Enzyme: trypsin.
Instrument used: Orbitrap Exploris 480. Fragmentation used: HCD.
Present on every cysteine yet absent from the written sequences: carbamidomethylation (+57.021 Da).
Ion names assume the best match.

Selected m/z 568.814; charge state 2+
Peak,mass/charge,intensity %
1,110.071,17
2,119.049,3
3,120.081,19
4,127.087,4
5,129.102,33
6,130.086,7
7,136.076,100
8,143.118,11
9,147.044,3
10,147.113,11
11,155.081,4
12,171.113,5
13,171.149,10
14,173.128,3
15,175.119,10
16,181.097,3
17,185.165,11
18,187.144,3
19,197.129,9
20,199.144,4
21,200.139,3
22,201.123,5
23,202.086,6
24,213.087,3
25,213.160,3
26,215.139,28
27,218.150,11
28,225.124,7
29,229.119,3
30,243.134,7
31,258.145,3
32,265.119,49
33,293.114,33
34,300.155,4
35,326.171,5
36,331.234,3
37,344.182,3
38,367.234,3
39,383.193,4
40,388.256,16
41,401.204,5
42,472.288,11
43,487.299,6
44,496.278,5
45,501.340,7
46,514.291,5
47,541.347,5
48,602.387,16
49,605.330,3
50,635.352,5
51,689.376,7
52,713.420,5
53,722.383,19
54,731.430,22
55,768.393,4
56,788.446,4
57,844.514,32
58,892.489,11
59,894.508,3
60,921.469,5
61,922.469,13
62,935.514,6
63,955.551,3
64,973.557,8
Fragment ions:
  147.113 y1
  218.150 y2
  331.234 y3
  388.256 y4
  501.340 y5
  602.387 y6
  731.430 y7
  844.514 y8
  973.557 y9
  293.114 b2
  129.102 y1-H2O
  130.086 y1-NH3
  200.139 y2-H2O
  201.123 y2-NH3
  713.420 y7-H2O
  955.551 y9-H2O
  265.119 a2
  143.118 int. IG-CO
  171.113 int. IG
  187.144 int. TI-CO
  197.129 int. TI-H2O
  215.139 int. TI
  225.124 int. EI-H2O
  243.134 int. EI
  326.171 int. IET-H2O
  344.182 int. IET
  401.204 int. ETIG
  136.076 imm(Y)
Best candidate: YEIETIGIAK, confident, 99%
PTMs: none | Elemental formula: C52H85N11O17 | Monoisotopic mass: 1135.6125 Da | Intensity explained: 66% | Backbone bonds with an ion: 9 of 9 | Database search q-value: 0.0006 | Measured neutral mass: 1135.613 Da | Stretches of unproven order: none
Another precursor seems to contribute: VVEGTNGLFVAMPSRK, 3+, precursor 568.97. Ions: b2 199.144, y4 487.299, y6 689.376, y7 788.446, y8 935.514